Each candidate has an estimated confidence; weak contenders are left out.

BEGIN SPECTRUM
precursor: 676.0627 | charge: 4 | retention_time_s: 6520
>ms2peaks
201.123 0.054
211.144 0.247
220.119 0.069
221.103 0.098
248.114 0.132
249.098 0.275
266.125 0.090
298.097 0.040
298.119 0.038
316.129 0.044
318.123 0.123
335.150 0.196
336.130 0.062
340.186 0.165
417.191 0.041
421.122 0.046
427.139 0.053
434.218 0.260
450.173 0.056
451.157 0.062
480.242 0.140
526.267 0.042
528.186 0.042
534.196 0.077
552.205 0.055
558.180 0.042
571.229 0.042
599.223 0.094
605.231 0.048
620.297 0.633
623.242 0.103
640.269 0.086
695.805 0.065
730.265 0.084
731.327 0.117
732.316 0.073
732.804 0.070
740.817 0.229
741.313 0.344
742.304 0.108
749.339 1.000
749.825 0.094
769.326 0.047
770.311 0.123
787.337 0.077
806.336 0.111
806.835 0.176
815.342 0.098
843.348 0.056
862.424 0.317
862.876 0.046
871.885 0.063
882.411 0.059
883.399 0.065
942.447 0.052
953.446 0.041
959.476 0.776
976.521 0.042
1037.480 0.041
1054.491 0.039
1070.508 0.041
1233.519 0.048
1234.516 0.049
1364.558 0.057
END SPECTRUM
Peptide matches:
1. QHSDTAFIATHC[Carbamidomethyl]EMIPIEWVC[Carbamidomethyl]R | 0.99
Mods: carbamidomethylation on C12 and carbamidomethylation on C21
Elemental formula: C117H177N33O35S3
Theoretical neutral mass: 2700.2247 Da
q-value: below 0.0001
Source protein: PurE domain-containing protein (paics, A0A8C4F1X2)
Protein positions: 680-701
Neutral mass: 2700.222 Da
Order not fixed by the main ion series: Q1-H2, S3-A6, I8-E13, C21-R22
Marked peaks: y2 335.15, y3 434.22, y4 620.30, y5 749.34, y6 862.42, y7 959.48, y7^2+ 480.24, b2 266.13, b6 640.27, b7 787.34, b13^2+ 749.83, b14^2+ 815.34, b15^2+ 871.89, y2-NH3 318.12, y3-NH3 417.19, y5-H2O 731.33, y5-NH3 732.32, y7-NH3 942.45, b2-H2O 248.11, b2-NH3 249.10, b3-NH3 336.13, b4-H2O 450.17, b4-NH3 451.16, b5-NH3 552.21, b6-NH3 623.24, b7-H2O 769.33, b7-NH3 770.31, b8-H2O 882.41, b8-NH3 883.40, b9-H2O 953.45, b10-H2O 1054.49, b13-H2O^2+ 740.82, b13-NH3^2+ 741.31, b14-H2O^2+ 806.34, b14-NH3^2+ 806.84, b15-H2O^2+ 862.88, internal-IP 211.14, internal-HC[Carbamidomethyl] 298.10, internal-EW-H2O 298.12, internal-EW 316.13, internal-PIE 340.19, internal-C[Carbamidomethyl]EM 421.12, internal-HC[Carbamidomethyl]E 427.14, internal-PIEW 526.27, internal-THC[Carbamidomethyl]E 528.19, internal-HC[Carbamidomethyl]EM 558.18

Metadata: The biological material was derived from Dicentrarchus labrax. European seabass juveniles were fed plant-based diets with four dietary methionine levels (0.77%, 1%, 1.36% and 1.66% w/w; 1% is the reference diet) for 85 days in triplicate tanks. Liver proteomes of three fish per tank (nine per diet) were compared by label-free shotgun proteomics to assess the hepatic response to methionine supplementation. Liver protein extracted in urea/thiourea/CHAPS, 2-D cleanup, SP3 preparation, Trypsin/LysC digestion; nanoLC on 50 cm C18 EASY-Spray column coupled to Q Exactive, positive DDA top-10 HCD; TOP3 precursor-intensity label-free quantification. Sample conditions: material: liver; time: 85 days of feeding. Protease: trypsin. Spectra from Q Exactive.